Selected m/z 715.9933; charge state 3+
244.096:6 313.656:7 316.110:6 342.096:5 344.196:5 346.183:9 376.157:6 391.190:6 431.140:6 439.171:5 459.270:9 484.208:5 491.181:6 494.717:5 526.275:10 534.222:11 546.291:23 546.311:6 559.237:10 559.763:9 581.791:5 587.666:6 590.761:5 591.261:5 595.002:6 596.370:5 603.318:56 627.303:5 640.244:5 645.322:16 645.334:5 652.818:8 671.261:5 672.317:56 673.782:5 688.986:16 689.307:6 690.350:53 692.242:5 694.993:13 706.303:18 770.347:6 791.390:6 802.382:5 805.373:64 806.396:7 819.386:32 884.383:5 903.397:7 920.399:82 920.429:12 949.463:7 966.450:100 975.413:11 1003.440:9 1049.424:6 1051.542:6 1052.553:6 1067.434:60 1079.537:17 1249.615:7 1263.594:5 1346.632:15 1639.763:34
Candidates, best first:
  KDEADIFFLM(ox)DDSGSIGNR - very strong, 99%
Mods: oxidation on M10
Chemical formula: C91H140N24O34S
Calculated monoisotopic mass: 2144.9684 Da
Share of listed intensity explained: 67%
Observed mass: 2144.958 Da
Stretches of unproven order: K1-D5, G17-R19
Identified fragments:
244.096 6 ?
313.656 7 ?
316.110 6 DEA internal
342.096 5 ?
344.196 5 ?
346.183 9 y3
376.157 6 ?
391.190 6 ?
431.140 6 DEAD internal
439.171 5 ?
459.270 9 y4
484.208 5 ?
491.181 6 LM(ox)DD internal
494.717 5 ?
526.275 10 ?
534.222 11 y10(2+)
546.291 23 y5
546.311 6 ?
559.237 10 b5
559.763 9 ?
581.791 5 ?
587.666 6 ?
590.761 5 y11(2+)
591.261 5 y11(2+) isotope
595.002 6 ?
596.370 5 ?
603.318 56 y6
627.303 5 ?
640.244 5 ?
645.322 16 ?
645.334 5 ?
652.818 8 ?
671.261 5 ?
672.317 56 b6
673.782 5 ?
688.986 16 ?
689.307 6 ?
690.350 53 y7
692.242 5 ?
694.993 13 ?
706.303 18 ?
770.347 6 ?
791.390 6 a7
802.382 5 ?
805.373 64 y8
806.396 7 ?
819.386 32 b7
884.383 5 ?
903.397 7 ?
920.399 82 y9
920.429 12 ?
949.463 7 ?
966.450 100 b8
975.413 11 ?
1003.440 9 y10-64
1049.424 6 y10-18
1051.542 6 a9
1052.553 6 a9 isotope
1067.434 60 y10
1079.537 17 b9
1249.615 7 ?
1263.594 5 y12-64
1346.632 15 ?
1639.763 34 ?

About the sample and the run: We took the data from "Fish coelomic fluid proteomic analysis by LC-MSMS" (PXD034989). Cleaved with trypsin. MS used: timsTOF Pro.